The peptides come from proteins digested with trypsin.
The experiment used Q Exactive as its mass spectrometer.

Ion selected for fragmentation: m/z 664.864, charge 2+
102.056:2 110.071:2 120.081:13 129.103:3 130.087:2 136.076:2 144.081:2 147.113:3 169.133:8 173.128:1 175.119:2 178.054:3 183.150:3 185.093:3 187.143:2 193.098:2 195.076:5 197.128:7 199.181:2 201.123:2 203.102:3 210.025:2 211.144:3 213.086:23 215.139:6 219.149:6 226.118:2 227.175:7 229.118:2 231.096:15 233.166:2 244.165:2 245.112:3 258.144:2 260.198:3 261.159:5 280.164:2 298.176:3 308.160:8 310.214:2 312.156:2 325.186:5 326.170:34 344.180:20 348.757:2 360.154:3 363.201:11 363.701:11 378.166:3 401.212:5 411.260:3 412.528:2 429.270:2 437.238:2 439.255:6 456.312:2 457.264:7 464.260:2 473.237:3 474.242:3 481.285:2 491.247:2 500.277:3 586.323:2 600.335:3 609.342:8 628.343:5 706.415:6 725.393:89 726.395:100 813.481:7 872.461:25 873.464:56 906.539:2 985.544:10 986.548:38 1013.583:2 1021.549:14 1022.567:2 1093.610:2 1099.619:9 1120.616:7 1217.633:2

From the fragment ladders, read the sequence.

A precursor at m/z 664.864 with charge 2+ means a neutral mass of 1327.713 Da.

The y ladder begins at 19.018 (water plus a proton) and is read from the C-terminus:
y2 245.112: +226.094 = a gap consistent with E + P
y3 401.212: +156.100 = R
y4 500.277: +99.065 = V
y5 628.343: +128.066 = Q
y6 725.393: +97.050 = P
y7 872.461: +147.068 = F
y8 985.544: +113.083 = L/I
Gap from the last y ion to MH+: 343.18 = a gap (residues unknown)

b series, N-terminal end first, starting from the mass of a proton (1.007):
b2 231.096: +230.089 = a gap consistent with E + T
b3 344.180: +113.084 = L/I
b4 457.264: +113.084 = L/I

Combined: (230.089 Da)LLFPQVR(226.094 Da). These steps give only the mass of each gap. Each L may be isoleucine.

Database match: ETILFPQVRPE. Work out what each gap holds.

The gap of 230.089 is ET, calculated 230.090.
The gap of 226.094 is PE, calculated 226.095.
Whole peptide: calculated 1327.714 Da, measured 1327.713.

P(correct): 0.99
Labelled peaks: 102.056 = a1, 120.081 = imm. F, 187.143 = int TI-CO, 197.128 = int TI-H2O, 199.181 = int IL-CO, 203.102 = a2, 213.086 = b2-H2O, 215.139 = int TI, 226.118 = int PQ, 227.175 = int IL, 231.096 = b2, 233.166 = int LF-CO, 245.112 = y2, 261.159 = int LF, 325.186 = int PQV, 326.170 = b3-H2O, 344.180 = b3, 363.201 = y6++, 401.212 = y3, 429.270 = a4, 439.255 = b4-H2O, 457.264 = b4, 481.285 = int PQVR, 500.277 = y4, 586.323 = b5-H2O, 600.335 = y10++, 628.343 = y5, 725.393 = y6, 872.461 = y7, 985.544 = y8